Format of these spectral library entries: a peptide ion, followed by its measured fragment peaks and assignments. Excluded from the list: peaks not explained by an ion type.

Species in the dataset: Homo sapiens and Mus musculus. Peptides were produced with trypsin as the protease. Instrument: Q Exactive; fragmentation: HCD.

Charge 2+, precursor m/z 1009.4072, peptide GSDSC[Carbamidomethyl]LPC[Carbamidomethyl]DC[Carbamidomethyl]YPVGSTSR
175.12 : 61 y1+
248.07 : 45 internal SC[Carbamidomethyl]
262.15 : 17 y2+
347.12 : 42 b4+
373.12 : 32 internal PC[Carbamidomethyl]D
450.23 : 19 y4+
489.14 : 50 b5-H2O+
507.15 : 62 b5+
507.25 : 106 y5+
592.24 : 42 a6+
602.23 : 85 b6-H2O+
620.24 : 60 b6+
696.21 : 35 internal PC[Carbamidomethyl]DC[Carbamidomethyl]Y
699.79 : 120 y12++
703.37 : 302 y7+
756.34 : 42 y13++
866.44 : 58 y8+
1026.47 : 111 y9+
1141.49 : 54 y10+
1398.58 : 1000 y12+
1511.66 : 82 y13+
Confidence in the match: 99%